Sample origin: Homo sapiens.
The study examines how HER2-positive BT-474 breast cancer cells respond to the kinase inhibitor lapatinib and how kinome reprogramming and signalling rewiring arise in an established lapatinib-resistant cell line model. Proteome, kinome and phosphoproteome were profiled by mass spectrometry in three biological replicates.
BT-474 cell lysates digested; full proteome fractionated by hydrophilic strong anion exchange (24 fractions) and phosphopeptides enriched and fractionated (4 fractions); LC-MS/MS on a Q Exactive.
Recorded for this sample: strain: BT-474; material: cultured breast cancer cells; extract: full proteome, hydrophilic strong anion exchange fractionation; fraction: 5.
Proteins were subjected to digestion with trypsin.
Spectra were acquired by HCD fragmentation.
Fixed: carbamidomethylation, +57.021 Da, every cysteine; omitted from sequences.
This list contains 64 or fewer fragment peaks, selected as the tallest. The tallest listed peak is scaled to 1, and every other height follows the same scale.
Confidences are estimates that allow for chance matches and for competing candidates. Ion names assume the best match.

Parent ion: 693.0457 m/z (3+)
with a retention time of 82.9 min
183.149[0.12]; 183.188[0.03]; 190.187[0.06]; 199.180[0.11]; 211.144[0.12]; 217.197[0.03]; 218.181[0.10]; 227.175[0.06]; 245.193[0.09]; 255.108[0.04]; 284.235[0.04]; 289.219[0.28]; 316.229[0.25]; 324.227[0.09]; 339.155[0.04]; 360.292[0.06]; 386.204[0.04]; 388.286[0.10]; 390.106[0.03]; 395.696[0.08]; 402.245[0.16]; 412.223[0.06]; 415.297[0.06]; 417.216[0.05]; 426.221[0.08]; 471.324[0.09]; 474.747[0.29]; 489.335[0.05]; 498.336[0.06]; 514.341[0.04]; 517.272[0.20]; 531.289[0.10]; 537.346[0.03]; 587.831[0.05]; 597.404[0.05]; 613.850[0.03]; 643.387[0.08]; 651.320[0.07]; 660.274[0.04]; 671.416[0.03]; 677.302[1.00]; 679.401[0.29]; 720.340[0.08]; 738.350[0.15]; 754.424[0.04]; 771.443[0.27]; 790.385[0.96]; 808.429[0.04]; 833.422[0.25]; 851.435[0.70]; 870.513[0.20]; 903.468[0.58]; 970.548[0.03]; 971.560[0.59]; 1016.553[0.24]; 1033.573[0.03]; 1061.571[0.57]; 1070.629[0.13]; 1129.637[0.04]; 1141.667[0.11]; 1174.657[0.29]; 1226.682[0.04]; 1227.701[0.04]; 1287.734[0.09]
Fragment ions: 402.245 = y3 +NLR; 517.272 = y4 +D; 677.302 = y5 +C; 339.155 = y5 2+; 790.385 = y6 +I; 395.696 = y6 2+; 903.468 = y7 +L; 1016.553 = y8 +L; 1129.637 = y9 +L; 1226.682 = y10 +P; 613.850 = y10 2+; 386.204 = b3 +[+43.0058]-TQL; 651.320 = b5 +QH; 738.350 = b6 +S; 851.435 = b7 +L; 426.221 = b7 2+; 474.747 = b8 2+ +P; 1061.571 = b9 +L; 531.289 = b9 2+; 1174.657 = b10 +L; 587.831 = b10 2+; 1287.734 = b11 +L; 660.274 = y5-NH3; 255.108 = b2-H2O; 720.340 = b6-H2O; 833.422 = b7-H2O; 417.216 = b7-H2O 2+; 1033.573 = a9; 183.149 = internal-LP-CO; 199.180 = internal-LL-CO; 211.144 = internal-LP; 227.175 = internal-LL; 324.227 = internal-LPL; 390.106 = internal-CDN
Call: [+43.0058]-TQLQHSLPLLLICDNLR
Assignment confidence: near certain
Mods: carbamylation on the N-terminus; Calculated mass: 2076.1150 Da; Source protein: rRNA methyltransferase 3, mitochondrial (MRM3, Q9HC36); Position in protein: 202-218; Taxon: Homo sapiens; Neutral mass: 2076.115 Da